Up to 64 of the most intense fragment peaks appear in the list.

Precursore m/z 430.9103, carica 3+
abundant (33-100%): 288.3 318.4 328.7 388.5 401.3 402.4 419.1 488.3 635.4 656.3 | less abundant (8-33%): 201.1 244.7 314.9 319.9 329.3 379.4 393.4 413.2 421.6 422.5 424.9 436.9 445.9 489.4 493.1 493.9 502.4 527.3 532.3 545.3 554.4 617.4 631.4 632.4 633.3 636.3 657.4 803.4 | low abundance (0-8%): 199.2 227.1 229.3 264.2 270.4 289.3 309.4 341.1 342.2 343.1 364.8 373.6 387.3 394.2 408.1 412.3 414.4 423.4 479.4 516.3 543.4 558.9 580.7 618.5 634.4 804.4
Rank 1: LRQEEFSLIR, almost certain, 99%
PTMs: none
Chemical formula: C57H95N17O17
Calculated mass: 1289.7092 Da
Bonds covered: 6 of 9
Measured neutral mass: 1289.709 Da
Order taken from the database: L1-E4
Fragment ions:
- y4(2+), 244.7
- b4(2+), 264.2
- y2, 288.3
- y5(2+), 318.4
- b5-H2O(2+), 319.9
- b5(2+), 328.7
- b6-H2O(2+) or y9(3+), 393.4
- y3, 401.3
- b6(2+), 402.4
- p-H2O(3+), 424.9
- b7-H2O(2+), 436.9
- b7(2+), 445.9
- y4, 488.3
- y4 iso1, 489.4
- b8(2+) or y8-H2O(2+), 502.4
- b4, 527.3
- b9(2+), 558.9
- y5-H2O, 617.4
- y5-H2O iso1, 618.5
- y5, 635.4
- y5 iso1, 636.3
- b5, 656.3
- b5 iso1, 657.4
- b6, 803.4
- b6 iso1, 804.4

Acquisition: Species listed for the study: Bathymodiolus thermophilus and Bathymodiolus azoricus. Sample conditions: material: gill tissue. enzyme=trypsin. Fragment tolerance: 0.5 m/z.